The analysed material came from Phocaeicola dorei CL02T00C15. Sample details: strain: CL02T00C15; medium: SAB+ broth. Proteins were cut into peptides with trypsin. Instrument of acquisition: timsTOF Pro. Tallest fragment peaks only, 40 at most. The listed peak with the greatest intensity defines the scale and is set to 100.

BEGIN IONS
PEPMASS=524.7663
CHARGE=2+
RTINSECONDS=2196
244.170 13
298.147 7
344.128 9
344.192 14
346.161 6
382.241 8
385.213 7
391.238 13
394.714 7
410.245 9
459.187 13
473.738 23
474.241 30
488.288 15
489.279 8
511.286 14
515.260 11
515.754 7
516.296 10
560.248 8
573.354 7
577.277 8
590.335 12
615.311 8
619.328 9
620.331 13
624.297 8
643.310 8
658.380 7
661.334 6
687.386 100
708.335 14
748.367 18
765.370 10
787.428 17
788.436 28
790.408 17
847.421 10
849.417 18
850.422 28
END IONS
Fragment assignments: 391.238 y(3) +LMK | 590.335 y(5) +AQ | 687.386 y(6) +P | 344.192 y(6)(2+) | 788.436 y(7) +T | 394.714 y(7)(2+) | 459.187 b(4) | 344.128 b(3)-H2O | 515.754 parent-H2O(2+)
Best candidate: EMTPAQLMK - very strong, 98%
PTMs: none
Chemical formula: C44H77N11O14S2
Calculated mass: 1047.5093 Da
Precursor error: +8.3 ppm
Matched intensity: 35%
Bonds covered: 4 of 8
Protein match: Large ribosomal subunit protein uL13 (rplM, A0A076IWD9)
Organism: Phocaeicola dorei
Measured neutral mass: 1047.518 Da